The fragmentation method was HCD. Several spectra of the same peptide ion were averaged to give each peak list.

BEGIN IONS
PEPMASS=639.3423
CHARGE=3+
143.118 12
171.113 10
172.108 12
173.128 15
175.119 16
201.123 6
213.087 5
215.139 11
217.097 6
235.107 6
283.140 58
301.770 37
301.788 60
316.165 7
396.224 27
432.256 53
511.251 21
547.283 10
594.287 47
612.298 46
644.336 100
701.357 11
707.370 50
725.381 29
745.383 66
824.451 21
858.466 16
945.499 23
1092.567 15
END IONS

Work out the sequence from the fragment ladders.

The 3+ precursor ion, m/z 639.3423, has neutral mass 1915.005 Da.

y series, C-terminal residue first, counted from water plus a proton (19.018):
y1 175.119: +156.101 = R
y ion 432.256: +257.137 = a gap that fits E + K, or R + T (order open)
y ion 547.283: +115.027 = D
y ion 644.336: +97.053 = P
y ion 745.383: +101.047 = T
y ion 858.466: +113.083 = L/I
y ion 945.499: +87.033 = S
y ion 1092.567: +147.068 = F
From the final y ion to the full peptide (MH+): 823.45 = an unresolved gap

b ions in order from the N-terminus, measured from a proton (1.007):
b ion 283.140: +282.133 = an unresolved gap
b ion 396.224: +113.084 = L/I
b ion 511.251: +115.027 = D
b ion 612.298: +101.047 = T
b ion 725.381: +113.083 = L/I
b ion 824.451: +99.070 = V

Reading, N- to C-terminus: [282.133]LDTLVFSLTPD[257.137]R (unresolved stretches are given as masses). I and L are not distinguished.

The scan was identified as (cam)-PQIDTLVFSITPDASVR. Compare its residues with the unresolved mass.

282.133 = (cam)-PQ (calculated 282.133)
257.137 = ASV (calculated 257.138)
Its calculated mass is 1915.005 Da, and the precursor gives 1915.005.

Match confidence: 0.99
Peak identities: y3-H2O++ 172.108 | int(SI-CO) 173.128 | y1 175.119 | int(SI) 201.123 | int(PD) 213.087 | int(TL) 215.139 | int(FS-H2O) 217.097 | int(FS) 235.107 | b2 283.140 | b3 396.224 | y4 432.256 | b4 511.251 | y5 547.283 | b5-H2O 594.287 | b5 612.298 | y6 644.336 | b6-H2O 707.370 | b6 725.381 | y7 745.383 | b7 824.451 | y8 858.466 | y9 945.499 | y10 1092.567